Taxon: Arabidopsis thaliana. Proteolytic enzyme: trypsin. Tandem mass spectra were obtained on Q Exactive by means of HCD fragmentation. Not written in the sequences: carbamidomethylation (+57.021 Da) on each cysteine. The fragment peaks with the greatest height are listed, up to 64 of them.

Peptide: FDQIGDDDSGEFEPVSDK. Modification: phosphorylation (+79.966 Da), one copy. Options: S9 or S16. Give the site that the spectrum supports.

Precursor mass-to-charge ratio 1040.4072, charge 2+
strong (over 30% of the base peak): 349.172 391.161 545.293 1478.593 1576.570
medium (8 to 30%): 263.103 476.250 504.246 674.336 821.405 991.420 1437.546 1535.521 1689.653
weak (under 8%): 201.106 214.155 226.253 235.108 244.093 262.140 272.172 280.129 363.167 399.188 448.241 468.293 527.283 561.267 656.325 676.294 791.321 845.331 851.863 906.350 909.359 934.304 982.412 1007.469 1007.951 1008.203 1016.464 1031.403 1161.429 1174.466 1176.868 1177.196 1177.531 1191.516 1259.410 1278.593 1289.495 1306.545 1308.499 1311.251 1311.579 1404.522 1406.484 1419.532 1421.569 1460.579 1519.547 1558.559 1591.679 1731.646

The site of modification is S9; the peptide is FDQIGDDDS[+79.9663]GEFEPVSDK. Ion(s) y3 at 349.172, y5 at 545.293 and y6 at 674.336: match for S9, no match for S16.

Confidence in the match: confident
Peak assignments:
235.108 a2
244.093 int DQ
262.140 y2
263.103 b2
349.172 y3
363.167 a3
391.161 b3
399.188 int PVSD
448.241 y4
476.250 a4
504.246 b4
527.283 y5-H2O
545.293 y5
561.267 b5
656.325 y6-H2O
674.336 y6
676.294 b6
791.321 b7
821.405 y7
845.331 y15 2+
906.350 b8
909.359 y16 2+
991.420 parent-H3PO4 2+
1007.469 y9
1031.403 parent-H2O 2+
1161.429 b11-H3PO4
1174.466 y10
1191.516 y11-H3PO4
1259.410 b11
1289.495 y11
1306.545 y12-H3PO4
1308.499 b12-H3PO4
1404.522 y12
1406.484 b12
1421.569 y13-H3PO4
1437.546 b13-H3PO4
1478.593 y14-H3PO4
1519.547 y13
1535.521 b13
1558.559 y14-H2O
1576.570 y14
1591.679 y15-H3PO4
1689.653 y15
1731.646 b15